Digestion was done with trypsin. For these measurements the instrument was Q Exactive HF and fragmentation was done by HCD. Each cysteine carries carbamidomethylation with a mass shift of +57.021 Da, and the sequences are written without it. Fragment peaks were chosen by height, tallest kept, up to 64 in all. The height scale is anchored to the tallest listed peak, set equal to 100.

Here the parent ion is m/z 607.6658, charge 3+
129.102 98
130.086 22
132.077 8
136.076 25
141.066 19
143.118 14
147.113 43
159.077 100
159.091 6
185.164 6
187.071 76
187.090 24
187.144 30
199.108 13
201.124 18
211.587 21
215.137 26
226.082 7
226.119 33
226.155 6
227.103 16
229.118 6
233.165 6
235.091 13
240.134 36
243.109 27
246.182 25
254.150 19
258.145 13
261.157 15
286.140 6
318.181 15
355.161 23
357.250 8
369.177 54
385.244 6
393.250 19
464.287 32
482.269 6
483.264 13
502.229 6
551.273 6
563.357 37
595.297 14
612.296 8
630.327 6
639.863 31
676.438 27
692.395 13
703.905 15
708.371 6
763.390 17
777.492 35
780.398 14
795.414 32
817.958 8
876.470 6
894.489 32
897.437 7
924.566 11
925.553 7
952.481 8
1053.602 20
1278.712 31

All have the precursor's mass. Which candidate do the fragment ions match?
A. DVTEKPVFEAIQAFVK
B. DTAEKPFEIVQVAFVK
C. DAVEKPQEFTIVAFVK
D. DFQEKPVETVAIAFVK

C = DAVEKPQEFTIVAFVK. Compare the matched b and y ions: 4 for A, 5 for B, 16 for C and 4 for D.

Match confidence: 99%
Explained peaks: 159.077 a2, 129.102 y1-H2O, 187.071 b2, 147.113 y1, 563.357 y5, 777.492 y7, 226.119 int. PQ, 464.287 y4, 639.863 y11++, 1278.712 y11, 187.144 int. TI-CO, 676.438 y6, 215.137 int. TI, 246.182 y2, 355.161 int. PQE, 130.086 y1-NH3, 1053.602 y9, 393.250 y3, 201.124 int. VE-CO, 318.181 int. VAF, 703.905 y12++, 258.145 a3, 924.566 y8, 817.958 y14++, 897.437 b8, 229.118 int. VE, 286.140 b3, 502.229 int. PQEF, 385.244 int. TIVA, 226.155 int. KP